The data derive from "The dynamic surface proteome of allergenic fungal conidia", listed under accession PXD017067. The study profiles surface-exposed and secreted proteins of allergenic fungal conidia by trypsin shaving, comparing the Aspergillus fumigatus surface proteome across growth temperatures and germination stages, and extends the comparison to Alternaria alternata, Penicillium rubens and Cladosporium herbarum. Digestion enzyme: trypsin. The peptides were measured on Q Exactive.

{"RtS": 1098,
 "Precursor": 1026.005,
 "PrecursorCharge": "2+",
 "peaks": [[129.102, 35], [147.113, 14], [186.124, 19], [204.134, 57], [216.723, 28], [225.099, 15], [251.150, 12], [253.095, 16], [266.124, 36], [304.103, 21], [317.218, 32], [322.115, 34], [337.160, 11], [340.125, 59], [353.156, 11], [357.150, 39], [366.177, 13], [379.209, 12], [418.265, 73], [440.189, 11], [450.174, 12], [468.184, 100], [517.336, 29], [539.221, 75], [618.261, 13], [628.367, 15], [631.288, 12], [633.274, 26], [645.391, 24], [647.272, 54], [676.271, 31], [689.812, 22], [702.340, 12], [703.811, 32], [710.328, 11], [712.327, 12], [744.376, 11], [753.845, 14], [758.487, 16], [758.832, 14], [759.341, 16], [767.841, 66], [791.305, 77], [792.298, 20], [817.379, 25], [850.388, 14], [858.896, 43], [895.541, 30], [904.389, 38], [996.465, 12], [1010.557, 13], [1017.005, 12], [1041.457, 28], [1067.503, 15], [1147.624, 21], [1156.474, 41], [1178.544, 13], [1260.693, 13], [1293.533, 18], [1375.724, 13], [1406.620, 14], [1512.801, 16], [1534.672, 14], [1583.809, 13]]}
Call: DSHQAHDIHDHLQVTLGK
Match confidence: 99%
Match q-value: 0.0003
Observed mass: 2049.995 Da
Stretches of unproven order: D1-H3
Annotation: 147.113 y1 +K, 204.134 y2 +G, 317.218 y3 +L, 418.265 y4 +T, 517.336 y5 +V, 645.391 y6 +Q, 758.487 y7 +L, 895.541 y8 +H, 1010.557 y9 +D, 1147.624 y10 +H, 1260.693 y11 +I, 1375.724 y12 +D, 1512.801 y13 +H, 1583.809 y14 +A, 340.125 b3 +DSH, 468.184 b4 +Q, 539.221 b5 +A, 676.271 b6 +H, 791.305 b7 +D, 904.389 b8 +I, 1041.457 b9 +H, 1156.474 b10 +D, 1293.533 b11 +H, 647.272 b11²⁺, 1406.620 b12 +L, 703.811 b12²⁺, 1534.672 b13 +Q, 767.841 b13²⁺, 817.379 b14²⁺ +V, 129.102 y1-H2O, 186.124 y2-H2O, 628.367 y6-NH3, 322.115 b3-H2O, 450.174 b4-H2O, 758.832 b13-H2O²⁺, 858.896 b15-H2O²⁺, 440.189 a4, 1017.005 precursor-H2O²⁺, 225.099 SH internal, 251.150 IH internal, 253.095 HD internal, 266.124 HQ internal, 337.160 HQA internal, 353.156 SHQ internal, 366.177 HDI internal, 379.209 HLQ internal, 759.341 b13-H2O²⁺ M+1